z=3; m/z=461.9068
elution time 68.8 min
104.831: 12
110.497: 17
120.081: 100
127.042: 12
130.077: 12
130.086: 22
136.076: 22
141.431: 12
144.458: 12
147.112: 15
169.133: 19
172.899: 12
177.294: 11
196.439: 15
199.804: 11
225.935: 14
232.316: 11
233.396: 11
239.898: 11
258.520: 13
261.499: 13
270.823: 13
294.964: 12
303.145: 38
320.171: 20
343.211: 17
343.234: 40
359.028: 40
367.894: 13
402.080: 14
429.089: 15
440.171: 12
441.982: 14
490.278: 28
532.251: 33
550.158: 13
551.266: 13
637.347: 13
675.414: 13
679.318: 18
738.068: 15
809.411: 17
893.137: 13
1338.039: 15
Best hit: YRPDFNFTPVK
Reliability: confident
Competing matches: none
PTMs: none
Elemental formula: C66H94N16O17
Share of listed intensity explained: 38%
Bond coverage: 5 of 10
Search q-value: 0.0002
Protein: GDP-L-fucose synthase (GFUS, A0A671UWY8)
Neutral mass: 1382.699 Da
Order not shown by the fragments: Y1-R2, P3-D4, N6-T8, P9-V10
Fragment annotation: 120.081 = imm F, 130.086 = y(1)-NH3, 136.076 = imm Y, 147.112 = y(1), 303.145 = b(2)-NH3, 320.171 = b(2), 343.234 = y(3), 532.251 = b(4), 679.318 = b(5)

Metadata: Sampled organism(s): Sparus aurata. Conditions of this sample: material: skin mucus; treatment: hypoxia. Protein digestion was performed with trypsin. Spectra were acquired on Q Exactive.